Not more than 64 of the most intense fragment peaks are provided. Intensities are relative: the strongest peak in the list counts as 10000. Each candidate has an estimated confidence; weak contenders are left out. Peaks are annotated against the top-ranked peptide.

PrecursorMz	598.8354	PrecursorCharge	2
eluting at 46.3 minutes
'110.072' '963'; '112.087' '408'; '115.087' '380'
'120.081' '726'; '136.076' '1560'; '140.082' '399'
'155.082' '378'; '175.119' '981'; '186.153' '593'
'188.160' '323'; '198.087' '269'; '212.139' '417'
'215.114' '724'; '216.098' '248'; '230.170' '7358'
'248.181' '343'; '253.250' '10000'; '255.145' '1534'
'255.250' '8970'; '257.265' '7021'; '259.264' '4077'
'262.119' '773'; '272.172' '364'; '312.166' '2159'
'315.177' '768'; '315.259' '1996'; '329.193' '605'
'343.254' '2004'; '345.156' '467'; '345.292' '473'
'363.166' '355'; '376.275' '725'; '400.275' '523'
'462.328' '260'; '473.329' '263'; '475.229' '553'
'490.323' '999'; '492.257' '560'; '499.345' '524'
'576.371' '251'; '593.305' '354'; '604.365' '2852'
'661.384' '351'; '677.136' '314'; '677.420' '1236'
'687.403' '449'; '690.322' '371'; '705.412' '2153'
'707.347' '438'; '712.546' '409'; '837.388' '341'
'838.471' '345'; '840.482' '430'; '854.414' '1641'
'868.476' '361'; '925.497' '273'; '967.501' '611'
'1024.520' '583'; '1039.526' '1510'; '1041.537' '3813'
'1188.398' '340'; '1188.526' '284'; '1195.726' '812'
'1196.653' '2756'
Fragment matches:
* 175.119 = y1 +R
* 272.172 = y2 +P
* 329.193 = y3 +G
* 492.257 = y4 +Y
* 593.305 = y5 +T
* 707.347 = y6 +N
* 854.414 = y7 +F
* 343.254 = b1 +[TMT6plex]-I
* 490.323 = b2 +F
* 604.365 = b3 +N
* 705.412 = b4 +T
* 868.476 = b5 +Y
* 925.497 = b6 +G
* 255.145 = y2-NH3
* 312.166 = y3-NH3
* 475.229 = y4-NH3
* 690.322 = y6-NH3
* 837.388 = y7-NH3
* 687.403 = b4-H2O
* 315.259 = a1
* 462.328 = a2
* 576.371 = a3
* 677.420 = a4
* 840.482 = a5
* 345.156 = int. FNT-H2O
* 363.166 = int. FNT
* 112.087 = R-NH3 immonium
* 120.081 = F immonium
* 136.076 = Y immonium
* 230.170 = whole tag
Ranked matches:
- [TMT6plex]-IFNTYGPR (99%)
Chemical formula: C53[13C]4H86N13[15N]O14
Intensity explained: 40%
Backbone bonds with an ion: 7 of 7
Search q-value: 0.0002
Order taken from the database: none

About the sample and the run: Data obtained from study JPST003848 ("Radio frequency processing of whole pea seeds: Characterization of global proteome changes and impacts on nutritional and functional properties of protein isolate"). Source species: Lathyrus oleraceus subsp. oleraceus. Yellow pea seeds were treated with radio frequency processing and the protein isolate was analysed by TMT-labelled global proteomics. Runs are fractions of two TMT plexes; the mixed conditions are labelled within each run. The sample: material: seed protein isolate. Proteins were proteolysed with trypsin. The instrument was Q Exactive.